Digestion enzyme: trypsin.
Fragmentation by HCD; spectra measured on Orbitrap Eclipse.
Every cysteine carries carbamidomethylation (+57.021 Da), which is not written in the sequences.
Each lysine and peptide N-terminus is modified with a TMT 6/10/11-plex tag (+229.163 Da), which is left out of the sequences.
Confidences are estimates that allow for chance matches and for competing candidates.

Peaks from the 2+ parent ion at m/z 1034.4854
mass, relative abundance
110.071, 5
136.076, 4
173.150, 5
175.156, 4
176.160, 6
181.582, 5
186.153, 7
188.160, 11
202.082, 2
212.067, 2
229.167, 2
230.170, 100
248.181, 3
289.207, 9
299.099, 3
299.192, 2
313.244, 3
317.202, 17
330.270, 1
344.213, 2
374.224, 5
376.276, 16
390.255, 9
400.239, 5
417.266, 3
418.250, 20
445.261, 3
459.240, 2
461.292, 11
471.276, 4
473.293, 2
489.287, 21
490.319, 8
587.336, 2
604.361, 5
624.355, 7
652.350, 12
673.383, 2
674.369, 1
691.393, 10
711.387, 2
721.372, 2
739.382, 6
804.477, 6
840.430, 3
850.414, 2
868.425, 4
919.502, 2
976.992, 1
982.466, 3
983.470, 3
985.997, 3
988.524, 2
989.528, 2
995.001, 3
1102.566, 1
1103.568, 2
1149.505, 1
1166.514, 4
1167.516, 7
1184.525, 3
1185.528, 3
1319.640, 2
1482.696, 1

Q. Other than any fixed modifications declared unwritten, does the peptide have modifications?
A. Yes, phosphorylation on S8.

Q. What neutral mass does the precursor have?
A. Subtract 1.00728 from the m/z and multiply the result by 2: 2066.956 Da.

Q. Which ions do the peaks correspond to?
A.
ion	m/z
y1 +K	376.276
y2 +N	490.319
y3 +N	604.361
y4 +S	691.393
y5 +I	804.477
y6 +D	919.502
b1 +S	317.202
b2 +T	418.250
b3 +A	489.287
b4 +Y	652.350
b5 +S	739.382
b6 +E	868.425
b7 +N	982.466
y2-17	473.293
y3-17	587.336
y4-18	673.383
y4-17	674.369
y7-98	988.524
y8-98	1102.566
b2-18	400.239
b3-18	471.276
b5-18	721.372
b6-18	850.414
b9-98	1166.514
a1	289.207
a2	390.255
a3	461.292
a4	624.355
a5	711.387
a6	840.430
internal SN	202.082
Y immonium	136.076
cleaved tag	230.170
b7+i	983.470
y7-98+i	989.528
y8-98+i	1103.568

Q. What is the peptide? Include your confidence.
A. STAYSENS[Phospho]DISNNK
Est. probability: 99%

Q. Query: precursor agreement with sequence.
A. Calculated m/z 1034.4854 implies an error of 0.0 ppm.

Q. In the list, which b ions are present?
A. b1, b2, b3, b4, b5, b6 and b7.

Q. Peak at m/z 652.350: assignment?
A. You are looking at b4 at m/z 652.350, which corresponds to the first 4 residues (STAY), charge 1+.